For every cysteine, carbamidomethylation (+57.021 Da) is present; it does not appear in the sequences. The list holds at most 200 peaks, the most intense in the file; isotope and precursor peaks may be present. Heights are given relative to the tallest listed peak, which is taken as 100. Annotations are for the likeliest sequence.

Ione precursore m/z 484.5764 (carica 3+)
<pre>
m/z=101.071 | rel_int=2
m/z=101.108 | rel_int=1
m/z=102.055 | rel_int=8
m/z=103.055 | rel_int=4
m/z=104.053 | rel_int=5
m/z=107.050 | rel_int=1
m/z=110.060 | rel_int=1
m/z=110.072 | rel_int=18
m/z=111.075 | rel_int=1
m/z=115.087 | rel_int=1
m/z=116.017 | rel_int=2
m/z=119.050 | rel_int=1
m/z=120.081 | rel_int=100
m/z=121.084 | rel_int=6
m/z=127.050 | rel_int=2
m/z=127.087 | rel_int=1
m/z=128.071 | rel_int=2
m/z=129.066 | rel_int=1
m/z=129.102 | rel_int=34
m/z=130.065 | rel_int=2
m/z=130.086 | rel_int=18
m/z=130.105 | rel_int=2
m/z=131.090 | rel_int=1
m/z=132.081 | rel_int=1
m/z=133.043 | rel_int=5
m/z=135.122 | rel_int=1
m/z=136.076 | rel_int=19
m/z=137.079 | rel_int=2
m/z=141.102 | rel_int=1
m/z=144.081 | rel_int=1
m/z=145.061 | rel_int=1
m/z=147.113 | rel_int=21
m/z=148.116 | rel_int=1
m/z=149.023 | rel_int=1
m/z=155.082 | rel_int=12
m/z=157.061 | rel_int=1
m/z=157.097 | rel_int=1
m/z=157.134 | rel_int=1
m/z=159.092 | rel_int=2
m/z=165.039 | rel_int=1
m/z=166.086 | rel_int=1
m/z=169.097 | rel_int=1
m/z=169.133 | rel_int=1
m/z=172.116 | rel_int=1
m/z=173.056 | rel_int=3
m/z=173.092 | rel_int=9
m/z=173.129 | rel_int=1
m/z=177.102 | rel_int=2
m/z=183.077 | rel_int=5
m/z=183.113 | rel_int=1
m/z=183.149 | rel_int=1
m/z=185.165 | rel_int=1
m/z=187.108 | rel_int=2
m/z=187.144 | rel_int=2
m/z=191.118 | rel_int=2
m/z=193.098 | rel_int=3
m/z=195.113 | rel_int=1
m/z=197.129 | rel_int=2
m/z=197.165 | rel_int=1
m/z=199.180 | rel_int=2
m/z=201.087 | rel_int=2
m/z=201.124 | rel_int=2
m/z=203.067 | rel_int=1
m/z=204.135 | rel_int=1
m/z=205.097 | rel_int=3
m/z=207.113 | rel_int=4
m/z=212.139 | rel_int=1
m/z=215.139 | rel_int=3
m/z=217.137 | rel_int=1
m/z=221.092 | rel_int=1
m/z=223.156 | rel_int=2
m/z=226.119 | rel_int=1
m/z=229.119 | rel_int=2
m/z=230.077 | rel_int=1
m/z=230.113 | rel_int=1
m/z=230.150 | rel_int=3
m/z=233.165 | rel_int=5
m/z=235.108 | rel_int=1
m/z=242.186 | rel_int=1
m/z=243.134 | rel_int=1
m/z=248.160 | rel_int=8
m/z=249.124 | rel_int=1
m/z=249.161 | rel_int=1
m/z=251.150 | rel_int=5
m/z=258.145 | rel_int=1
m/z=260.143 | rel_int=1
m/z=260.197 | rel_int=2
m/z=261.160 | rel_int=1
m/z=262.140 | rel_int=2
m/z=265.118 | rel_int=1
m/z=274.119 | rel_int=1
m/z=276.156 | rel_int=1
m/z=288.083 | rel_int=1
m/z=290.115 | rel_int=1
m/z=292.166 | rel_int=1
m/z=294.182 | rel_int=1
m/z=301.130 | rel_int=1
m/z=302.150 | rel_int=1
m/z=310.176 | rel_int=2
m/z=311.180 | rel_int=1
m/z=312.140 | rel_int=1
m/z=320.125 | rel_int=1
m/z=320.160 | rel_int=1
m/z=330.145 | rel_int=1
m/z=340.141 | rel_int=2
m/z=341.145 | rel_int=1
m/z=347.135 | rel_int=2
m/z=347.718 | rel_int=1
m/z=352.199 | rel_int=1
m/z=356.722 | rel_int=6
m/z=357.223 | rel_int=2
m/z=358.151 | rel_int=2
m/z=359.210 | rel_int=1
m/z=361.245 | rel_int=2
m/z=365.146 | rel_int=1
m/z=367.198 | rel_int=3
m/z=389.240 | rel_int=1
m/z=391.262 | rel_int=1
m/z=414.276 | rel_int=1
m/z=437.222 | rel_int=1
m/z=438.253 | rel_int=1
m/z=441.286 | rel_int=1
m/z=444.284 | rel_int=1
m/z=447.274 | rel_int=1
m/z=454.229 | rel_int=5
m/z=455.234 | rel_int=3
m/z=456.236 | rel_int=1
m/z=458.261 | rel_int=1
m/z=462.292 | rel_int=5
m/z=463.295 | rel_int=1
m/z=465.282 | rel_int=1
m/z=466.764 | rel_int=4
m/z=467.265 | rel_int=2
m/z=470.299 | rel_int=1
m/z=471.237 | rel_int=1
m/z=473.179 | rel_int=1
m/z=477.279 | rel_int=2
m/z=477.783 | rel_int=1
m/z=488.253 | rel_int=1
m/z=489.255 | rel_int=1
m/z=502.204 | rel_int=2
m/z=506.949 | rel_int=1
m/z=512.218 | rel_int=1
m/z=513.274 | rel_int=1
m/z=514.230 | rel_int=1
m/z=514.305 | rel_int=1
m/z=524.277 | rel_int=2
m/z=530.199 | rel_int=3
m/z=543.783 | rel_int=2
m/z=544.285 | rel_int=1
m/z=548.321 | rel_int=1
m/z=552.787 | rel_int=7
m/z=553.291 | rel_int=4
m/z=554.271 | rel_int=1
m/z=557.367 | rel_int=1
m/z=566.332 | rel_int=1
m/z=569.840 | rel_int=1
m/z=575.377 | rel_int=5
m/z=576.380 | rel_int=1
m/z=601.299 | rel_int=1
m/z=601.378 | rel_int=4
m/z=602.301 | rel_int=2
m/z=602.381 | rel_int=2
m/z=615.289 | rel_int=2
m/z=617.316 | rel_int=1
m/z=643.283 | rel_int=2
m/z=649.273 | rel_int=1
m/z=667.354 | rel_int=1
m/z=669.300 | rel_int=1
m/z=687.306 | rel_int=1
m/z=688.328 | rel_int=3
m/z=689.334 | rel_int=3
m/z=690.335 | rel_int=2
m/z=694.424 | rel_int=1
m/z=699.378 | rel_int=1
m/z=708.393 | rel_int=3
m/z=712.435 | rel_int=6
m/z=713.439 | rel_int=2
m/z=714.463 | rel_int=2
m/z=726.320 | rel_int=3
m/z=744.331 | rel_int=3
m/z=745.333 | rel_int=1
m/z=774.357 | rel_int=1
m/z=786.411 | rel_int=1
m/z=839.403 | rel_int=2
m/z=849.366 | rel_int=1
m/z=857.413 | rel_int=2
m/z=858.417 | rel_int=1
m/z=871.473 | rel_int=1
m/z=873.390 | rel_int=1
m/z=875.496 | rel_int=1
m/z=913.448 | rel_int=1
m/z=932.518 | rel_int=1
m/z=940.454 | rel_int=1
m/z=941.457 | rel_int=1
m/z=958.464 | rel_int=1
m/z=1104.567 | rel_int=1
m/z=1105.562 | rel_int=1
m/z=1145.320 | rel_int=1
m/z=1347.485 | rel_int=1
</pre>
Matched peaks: 147.113 -> y1 | 248.160 -> y2 | 361.245 -> y3 | 462.292 -> y4 | 575.377 -> y5 | 712.435 -> y6 | 356.722 -> y6 2+ | 875.496 -> y7 | 438.253 -> y7 2+ | 932.518 -> y8 | 466.764 -> y8 2+ | 524.277 -> y9 2+ | 1104.567 -> y10 | 552.787 -> y10 2+ | 201.087 -> b2 | 129.102 -> y1-H2O | 130.086 -> y1-NH3 | 230.150 -> y2-H2O | 444.284 -> y4-H2O | 557.367 -> y5-H2O | 694.424 -> y6-H2O | 347.718 -> y6-H2O 2+ | 543.783 -> y10-H2O 2+ | 617.316 -> y11-H2O 2+ | 183.077 -> b2-H2O | 330.145 -> b3-H2O | 102.055 -> a1 | 173.092 -> a2 | 320.160 -> a3 | 145.061 -> int. GD-CO | 173.056 -> int. GD | 177.102 -> int. FG-CO | 187.144 -> int. LT-CO | 193.098 -> int. GY-CO | 197.129 -> int. LT-H2O | 205.097 -> int. FG | 215.139 -> int. LT | 221.092 -> int. GY | 223.156 -> int. HL-CO | 230.077 -> int. GDG | 251.150 -> int. HL | 301.130 -> int. YH | 320.125 -> int. FGD | 352.199 -> int. HLT | 358.151 -> int. GYH | 465.282 -> int. HLTL | 471.237 -> int. GYHL | 473.179 -> int. DGYH | 101.108 -> immonium K | 110.072 -> immonium H | 120.081 -> immonium F | 136.076 -> immonium Y | 111.075 -> immonium H iso1 | 121.084 -> immonium F iso1 | 130.105 -> y1-H2O iso1 | 131.090 -> y1-NH3 iso1 | 137.079 -> immonium Y iso1 | 148.116 -> y1 iso1 | 249.161 -> y2 iso1 | 357.223 -> y6 2+ iso1 | 463.295 -> y4 iso1 | 467.265 -> y8 2+ iso1 | 544.285 -> y10-H2O 2+ iso1 | 553.291 -> y10 2+ iso1 | 576.380 -> y5 iso1 | 713.439 -> y6 iso1 | 1105.562 -> y10 iso1
Candidate sequences:
* EAFGDGYHLTLTK [very high, 99%]
Molecular formula: C66H98N16O21 | Calculated monoisotopic mass: 1450.7092 Da | Precursor mass error: -1.3 ppm | Share of listed intensity explained: 66% | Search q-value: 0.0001 | Taxon: Mus musculus | Residues the ladder does not order: E1-A2
Probably co-isolated: MKVELCSFSGYK (3+), giving 260.143 -> b2 | 310.176 -> y2 | 359.210 -> b3 | 367.198 -> y3 | 454.229 -> y4 | 488.253 -> b4 | 601.299 -> y5 | 688.328 -> y6

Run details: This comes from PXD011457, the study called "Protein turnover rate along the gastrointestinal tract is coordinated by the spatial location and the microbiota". Species of origin: Mus musculus. Recorded for this sample: fraction: SAX fraction pH 3. Proteolysis was carried out with trypsin. Tandem mass spectra were obtained by HCD.